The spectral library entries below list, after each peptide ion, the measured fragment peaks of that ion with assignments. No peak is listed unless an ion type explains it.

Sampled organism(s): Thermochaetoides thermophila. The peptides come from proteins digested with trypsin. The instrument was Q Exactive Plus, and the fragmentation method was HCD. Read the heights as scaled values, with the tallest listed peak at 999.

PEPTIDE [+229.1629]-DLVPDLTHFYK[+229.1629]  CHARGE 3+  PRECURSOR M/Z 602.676
110.071 (635) [immonium H]
120.080 (108) [immonium F]
136.075 (138) [immonium Y]
213.086 (70) [int PD]
230.170 (159) [tag ion]
239.113 (47) [int TH]
257.139 (71) [int HF-CO]
285.134 (66) [int HF]
326.169 (33) [int PDL]
345.196 (64) [b1]
376.275 (330) [y1]
412.236 (322) [y4^2]
458.278 (157) [b2]
462.759 (57) [y5^2]
519.302 (81) [y6^2]
529.352 (61) [a3]
539.338 (785) [y2]
551.807 (102) [b8-H2O^2]
557.348 (672) [b3]
560.812 (130) [b8^2]
596.673 (55) [prec-H2O^3]
625.342 (87) [y8^2]
634.346 (75) [b9^2]
686.406 (999) [y3]
769.428 (643) [b5]
823.466 (233) [y4]
882.511 (246) [b6]
924.511 (60) [y5]
965.550 (251) [b7-H2O]
983.560 (431) [b7]
1249.675 (51) [y8]
Chance of being right: 0.99

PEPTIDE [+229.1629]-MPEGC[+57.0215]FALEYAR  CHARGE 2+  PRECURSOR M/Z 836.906
136.075 (89) [immonium Y]
175.119 (107) [y1]
230.170 (999) [tag ion]
333.215 (281) [a1]
361.210 (451) [b1]
409.218 (109) [y3]
804.358 (86) [b5]
1022.460 (137) [b7]
1086.501 (183) [y9]
1215.545 (69) [y10]
1312.597 (836) [y11]
Chance of being right: 0.99

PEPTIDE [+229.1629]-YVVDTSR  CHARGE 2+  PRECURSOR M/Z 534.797
112.087 (61) [immonium R-NH3]
158.092 (135) [y1-NH3]
175.119 (440) [y1]
230.170 (559) [tag ion]
245.124 (136) [y2-NH3]
262.150 (53) [y2]
346.170 (58) [y3-NH3]
363.198 (889) [y3]
365.237 (130) [a1]
393.232 (225) [b1]
464.305 (53) [a2]
492.301 (250) [b2]
525.792 (209) [prec-H2O^2]
577.293 (94) [y5]
591.370 (170) [b3]
676.362 (244) [y6]
706.396 (999) [b4]
807.445 (150) [b5]
894.477 (84) [b6]
Chance of being right: 0.99